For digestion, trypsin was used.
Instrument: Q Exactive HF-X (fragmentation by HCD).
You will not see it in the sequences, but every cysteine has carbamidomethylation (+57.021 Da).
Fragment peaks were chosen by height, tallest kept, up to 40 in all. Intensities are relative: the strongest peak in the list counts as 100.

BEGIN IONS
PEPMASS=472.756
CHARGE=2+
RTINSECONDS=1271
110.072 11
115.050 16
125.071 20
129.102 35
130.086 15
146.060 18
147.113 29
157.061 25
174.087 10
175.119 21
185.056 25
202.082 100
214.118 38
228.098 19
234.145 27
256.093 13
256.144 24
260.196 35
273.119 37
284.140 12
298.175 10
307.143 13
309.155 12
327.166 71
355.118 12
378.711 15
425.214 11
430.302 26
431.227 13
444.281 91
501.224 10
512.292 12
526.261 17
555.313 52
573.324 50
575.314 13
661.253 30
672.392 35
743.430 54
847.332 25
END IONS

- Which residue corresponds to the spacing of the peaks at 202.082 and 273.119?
  Observed 71.037, residue mass 71.037, matched to alanine (A).

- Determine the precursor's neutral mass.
  943.497 Da [(m/z − 1.00728) × 2].

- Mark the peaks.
  147.113  y1
234.145  y2
444.281  y4
573.324  y5
672.392  y6
743.430  y7
202.082  b2
273.119  b3
129.102  y1-H2O
130.086  y1-NH3
555.313  y5-H2O
185.056  b2-NH3
256.093  b3-NH3
174.087  a2
298.175  PLS internal

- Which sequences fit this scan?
  SNAVEPLSK (secure, 99%)